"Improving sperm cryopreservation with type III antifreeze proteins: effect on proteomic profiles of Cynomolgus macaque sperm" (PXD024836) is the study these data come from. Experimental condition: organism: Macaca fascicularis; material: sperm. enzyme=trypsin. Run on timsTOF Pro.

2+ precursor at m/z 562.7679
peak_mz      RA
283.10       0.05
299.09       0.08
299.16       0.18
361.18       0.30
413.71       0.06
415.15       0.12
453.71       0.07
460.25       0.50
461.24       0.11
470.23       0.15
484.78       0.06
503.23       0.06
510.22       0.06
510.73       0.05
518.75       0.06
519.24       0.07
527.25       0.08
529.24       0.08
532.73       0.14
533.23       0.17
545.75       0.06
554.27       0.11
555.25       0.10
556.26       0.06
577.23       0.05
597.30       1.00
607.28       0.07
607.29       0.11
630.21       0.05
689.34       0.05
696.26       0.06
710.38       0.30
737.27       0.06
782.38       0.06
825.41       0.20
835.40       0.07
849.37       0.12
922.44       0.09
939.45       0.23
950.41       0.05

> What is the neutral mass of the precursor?
The value is 1123.521 Da, the product of (m/z − 1.00728) and 2.

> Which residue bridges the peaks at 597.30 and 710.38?
Measured gap 113.08 versus residue mass 113.08: a match to leucine or isoleucine (L/I).

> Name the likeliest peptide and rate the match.
ANNDIHVADR
P(correct): 0.99

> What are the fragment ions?
b3-17 at 283.10 | y5^2 at 299.16 | y3 at 361.18 | b4 at 415.15 | y4 at 460.25 | y8^2 at 470.23 | b5-18 at 510.22 | y9^2 at 527.25 | y5 at 597.30 | y6 at 710.38 | y7 at 825.41 | b8 at 835.40 | y8 at 939.45

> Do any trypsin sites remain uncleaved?
No missed cleavages.

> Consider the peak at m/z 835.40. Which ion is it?
It is b8 at m/z 835.40: the first 8 residues (ANNDIHVA), charge 1+.

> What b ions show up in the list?
b4 and b8.

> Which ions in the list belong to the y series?
y3, y4, y5, y6, y7, y8 and y9.